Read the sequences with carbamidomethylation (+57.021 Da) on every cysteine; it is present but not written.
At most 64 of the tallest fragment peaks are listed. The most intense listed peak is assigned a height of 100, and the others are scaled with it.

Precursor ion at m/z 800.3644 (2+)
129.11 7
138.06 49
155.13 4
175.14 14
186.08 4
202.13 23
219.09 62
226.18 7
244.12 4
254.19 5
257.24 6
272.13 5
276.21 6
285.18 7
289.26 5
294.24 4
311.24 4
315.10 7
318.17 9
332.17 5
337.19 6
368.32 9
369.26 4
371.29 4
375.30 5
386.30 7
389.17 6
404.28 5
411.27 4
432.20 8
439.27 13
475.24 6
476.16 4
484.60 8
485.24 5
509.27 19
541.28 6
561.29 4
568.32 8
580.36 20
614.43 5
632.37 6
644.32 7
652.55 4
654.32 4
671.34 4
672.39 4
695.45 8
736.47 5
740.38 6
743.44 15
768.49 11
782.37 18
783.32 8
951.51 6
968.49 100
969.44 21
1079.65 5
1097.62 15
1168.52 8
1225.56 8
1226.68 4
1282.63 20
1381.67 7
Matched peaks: 175.14 is y1, 202.13 is b2-NH3, 219.09 is b2, 272.13 is y2-NH3, 289.26 is y2, 318.17 is b3, 375.30 is b4, 404.28 is a5, 432.20 is b5, 475.24 is a6, 485.24 is b6-H2O, 509.27 is y4, 580.36 is y5, 614.43 is b7-H2O, 632.37 is b7, 743.44 is y6, 951.51 is y8-NH3, 968.49 is y8, 969.44 is y8 M+1, 1079.65 is y9-H2O, 1097.62 is y9, 1168.52 is y10, 1225.56 is y11, 1226.68 is y11 M+1, 1282.63 is y12, 1381.67 is y13
Top hit: AM(+15.99)VGGAEPQYAGYNR, 99%
PTMs: oxidation on M2
Matched intensity: 59%
Cleavages seen: 11 of 14
Observed mass: 1598.714 Da
Residues whose order the peaks leave open: A1-M2, P8-Q9, G12-Y13

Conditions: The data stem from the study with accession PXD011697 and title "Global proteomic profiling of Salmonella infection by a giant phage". Digested with trypsin. Instrument = Orbitrap Fusion Lumos. Low-resolution MS/MS; allow 0.5 m/z on fragment masses.